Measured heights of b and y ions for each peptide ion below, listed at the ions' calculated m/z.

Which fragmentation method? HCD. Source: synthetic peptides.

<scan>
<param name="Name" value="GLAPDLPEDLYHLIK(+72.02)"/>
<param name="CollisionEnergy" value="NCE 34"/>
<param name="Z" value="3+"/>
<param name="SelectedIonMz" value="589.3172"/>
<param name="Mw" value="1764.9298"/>
<mass_to_charge>110.071 171.113 223.155 242.150 339.203 551.793 567.314 600.319 656.861 762.901 1102.578 1199.631 1312.715 1427.742</mass_to_charge>
<i>10 100 2 15 2 2 2 74 10 6 15 89 6 8</i>
<ion>"y1(2+)" "b2" "y3(2+)" "b3" "b4" "y8(2+)" "b6" "y9(2+)" "y10(2+)" "y12(2+)" "y8" "y9" "y10" "y11"</ion>
</scan>

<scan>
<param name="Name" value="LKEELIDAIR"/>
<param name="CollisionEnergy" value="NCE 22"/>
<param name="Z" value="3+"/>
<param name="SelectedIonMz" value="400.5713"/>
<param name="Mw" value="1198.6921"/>
<mass_to_charge>175.119 237.637 242.186 288.203 294.179 307.181 359.240 363.723 421.237 474.267 500.271 543.811 587.351 613.356 726.440</mass_to_charge>
<i>4 3 2 7 6 5 19 2 3 100 10 5 11 47 2</i>
<ion>"y1" "y4(2+)" "b2" "y2" "y5(2+)" "b5(2+)" "y3" "b6(2+)" "b7(2+)" "y4" "b4" "y9(2+)" "y5" "b5" "b6"</ion>
</scan>

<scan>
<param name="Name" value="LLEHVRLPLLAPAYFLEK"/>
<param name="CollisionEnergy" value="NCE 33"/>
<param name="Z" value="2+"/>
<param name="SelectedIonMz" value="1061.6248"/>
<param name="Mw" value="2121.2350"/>
<mass_to_charge>147.113 227.175 276.155 389.239 536.308 592.879 628.398 676.924 699.371 712.443 748.446 770.408 793.974 861.531 867.461 884.019 924.051 938.498 948.541 988.572 1071.667 1184.751 1255.788 1423.878 1530.904 1586.942 1734.010 1847.094</mass_to_charge>
<i>11 11 21 24 31 19 60 22 17 68 9 8 31 16 39 17 11 14 8 17 16 36 100 18 10 25 12 12</i>
<ion>"y1" "b2" "y2" "y3" "y4" "b10(2+)" "b11(2+)" "b12(2+)" "y5" "b13(2+)" "b6" "y6" "b14(2+)" "b7" "y7" "y15(2+)" "b16(2+)" "y8" "y16(2+)" "b17(2+)" "b9" "b10" "b11" "b13" "y13" "b14" "b15" "b16"</ion>
</scan>

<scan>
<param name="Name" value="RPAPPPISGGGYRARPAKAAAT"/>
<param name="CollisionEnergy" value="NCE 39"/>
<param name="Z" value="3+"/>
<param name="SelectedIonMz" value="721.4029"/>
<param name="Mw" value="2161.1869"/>
<mass_to_charge>120.066 191.103 211.629 254.161 260.156 308.682 325.198 422.251 629.362 653.854 689.373 729.441 767.423 816.473 822.452 851.468 856.500 870.979 919.505 955.024 1003.550</mass_to_charge>
<i>25 14 78 19 82 23 100 38 9 14 10 18 10 13 43 67 13 49 84 20 59</i>
<ion>"y1" "y2" "b4(2+)" "b2" "b5(2+)" "b6(2+)" "b3" "b4" "y7" "b13(2+)" "b14(2+)" "b7" "b15(2+)" "b8" "y17(2+)" "b17(2+)" "y9" "y18(2+)" "y19(2+)" "y20(2+)" "y21(2+)"</ion>
</scan>

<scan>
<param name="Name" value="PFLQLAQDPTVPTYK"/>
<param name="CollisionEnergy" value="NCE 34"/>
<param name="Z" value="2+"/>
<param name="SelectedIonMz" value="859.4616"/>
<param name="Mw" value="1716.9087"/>
<mass_to_charge>147.113 245.128 310.176 358.213 403.226 411.224 486.271 508.277 599.355 607.345 670.392 798.451 805.445 913.478 920.472 1048.531 1111.578 1119.568 1232.652 1360.711 1473.795</mass_to_charge>
<i>14 57 22 29 1 7 29 100 12 7 7 4 40 11 7 5 2 15 7 2 3</i>
<ion>"y1" "b2" "y2" "b3" "y7(2+)" "y3" "b4" "y4" "b5" "y5" "b6" "b7" "y7" "b8" "y8" "y9" "b10" "y10" "y11" "y12" "y13"</ion>
</scan>